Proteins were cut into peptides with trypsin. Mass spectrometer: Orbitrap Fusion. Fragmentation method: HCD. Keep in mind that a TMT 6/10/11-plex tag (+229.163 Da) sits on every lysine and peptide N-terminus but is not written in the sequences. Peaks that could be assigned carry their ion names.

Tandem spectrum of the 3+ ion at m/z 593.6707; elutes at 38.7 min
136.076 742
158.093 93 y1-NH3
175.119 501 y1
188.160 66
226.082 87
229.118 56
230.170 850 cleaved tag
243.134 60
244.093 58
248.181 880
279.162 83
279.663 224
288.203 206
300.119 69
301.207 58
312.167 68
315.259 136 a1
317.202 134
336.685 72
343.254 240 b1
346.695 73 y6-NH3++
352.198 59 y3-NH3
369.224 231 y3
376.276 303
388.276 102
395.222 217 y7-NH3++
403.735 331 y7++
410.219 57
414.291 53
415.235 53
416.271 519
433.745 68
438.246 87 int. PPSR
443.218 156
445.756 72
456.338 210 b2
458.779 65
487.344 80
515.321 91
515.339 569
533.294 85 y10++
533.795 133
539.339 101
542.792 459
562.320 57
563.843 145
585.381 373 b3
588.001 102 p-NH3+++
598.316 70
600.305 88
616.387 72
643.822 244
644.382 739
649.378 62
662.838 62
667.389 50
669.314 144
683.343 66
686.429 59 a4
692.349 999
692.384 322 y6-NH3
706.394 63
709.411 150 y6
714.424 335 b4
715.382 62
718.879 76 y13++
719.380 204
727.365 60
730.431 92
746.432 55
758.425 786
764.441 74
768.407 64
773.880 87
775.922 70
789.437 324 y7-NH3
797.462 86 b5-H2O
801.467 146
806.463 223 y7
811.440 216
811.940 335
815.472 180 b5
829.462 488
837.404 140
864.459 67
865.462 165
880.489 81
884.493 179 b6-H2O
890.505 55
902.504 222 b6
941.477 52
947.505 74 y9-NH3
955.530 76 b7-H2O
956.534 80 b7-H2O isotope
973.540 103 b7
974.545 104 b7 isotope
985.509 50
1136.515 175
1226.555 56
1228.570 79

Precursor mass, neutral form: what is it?
1777.990 Da, i.e. (m/z − 1.00728) × 3.

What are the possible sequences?
* ILEETSAPPSRPPR, probability 99%

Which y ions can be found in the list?
y1, y3, y6, y7, y10 and y13.

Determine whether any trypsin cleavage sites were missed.
Count: 0.

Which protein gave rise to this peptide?
Uncharacterized protein, isoform G (Dmel\CG12065, A0A6H2EDG9), residues 225 to 238.

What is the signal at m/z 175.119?
For m/z 175.119, the assignment is y1: the last residue (R), charge 1+.